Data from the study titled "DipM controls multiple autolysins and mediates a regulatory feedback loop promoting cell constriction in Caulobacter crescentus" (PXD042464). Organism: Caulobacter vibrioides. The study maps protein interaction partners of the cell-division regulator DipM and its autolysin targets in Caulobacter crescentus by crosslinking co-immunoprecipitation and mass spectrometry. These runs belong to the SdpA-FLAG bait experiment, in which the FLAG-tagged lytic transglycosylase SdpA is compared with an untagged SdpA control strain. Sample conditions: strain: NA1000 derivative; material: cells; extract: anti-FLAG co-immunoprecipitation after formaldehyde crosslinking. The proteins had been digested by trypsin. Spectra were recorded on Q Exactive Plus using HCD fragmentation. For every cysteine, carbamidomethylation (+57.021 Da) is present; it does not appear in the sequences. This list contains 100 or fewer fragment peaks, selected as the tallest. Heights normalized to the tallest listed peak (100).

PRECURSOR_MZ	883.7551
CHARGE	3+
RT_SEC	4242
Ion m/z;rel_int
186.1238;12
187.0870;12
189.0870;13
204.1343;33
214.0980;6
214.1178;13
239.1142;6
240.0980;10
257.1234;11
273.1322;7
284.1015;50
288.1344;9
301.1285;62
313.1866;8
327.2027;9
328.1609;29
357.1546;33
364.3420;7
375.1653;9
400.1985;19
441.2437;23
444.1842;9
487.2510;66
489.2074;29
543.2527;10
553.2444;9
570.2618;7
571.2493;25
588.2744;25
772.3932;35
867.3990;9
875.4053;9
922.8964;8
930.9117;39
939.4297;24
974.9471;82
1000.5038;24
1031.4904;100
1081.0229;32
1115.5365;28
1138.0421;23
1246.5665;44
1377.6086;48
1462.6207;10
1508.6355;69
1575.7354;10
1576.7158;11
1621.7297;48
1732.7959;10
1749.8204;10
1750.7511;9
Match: STWNVLAQQIMMMDLDREPGEGK
Chance of being right: 0.99
Alternatives: none close
Mods: none | Molecular formula: C112H181N31O37S3 | Theoretical neutral mass: 2648.2397 Da | Precursor error: +1.4 ppm | Share of listed intensity explained: 86% | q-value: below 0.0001 | Precursor neutral mass: 2648.243 Da | Stretches of unproven order: S1-T2, L15-E18, P19-E21, G22-K23
Interpreted peaks: 204.1343 is y2 | 487.2510 is y5 | 1000.5038 is y9 | 1115.5365 is y10 | 1246.5665 is y11 | 1377.6086 is y12 | 1508.6355 is y13 | 1621.7297 is y14 | 1749.8204 is y15 | 875.4053 is y15^2 | 939.4297 is y16^2 | 974.9471 is y17^2 | 1031.4904 is y18^2 | 1081.0229 is y19^2 | 1138.0421 is y20^2 | 189.0870 is b2 | 375.1653 is b3 | 489.2074 is b4 | 588.2744 is b5 | 772.3932 is b7 | 186.1238 is y2-H2O | 187.0870 is y4-NH3^2 | 930.9117 is y16-NH3^2 | 357.1546 is b3-H2O | 570.2618 is b5-H2O | 571.2493 is b5-NH3 | 214.1178 is internal NV | 257.1234 is internal QQ | 273.1322 is internal WN-CO | 288.1344 is internal TW | 301.1285 is internal WN | 313.1866 is internal LAQ | 327.2027 is internal NVL | 328.1609 is internal AQQ | 400.1985 is internal WNV | 441.2437 is internal LAQQ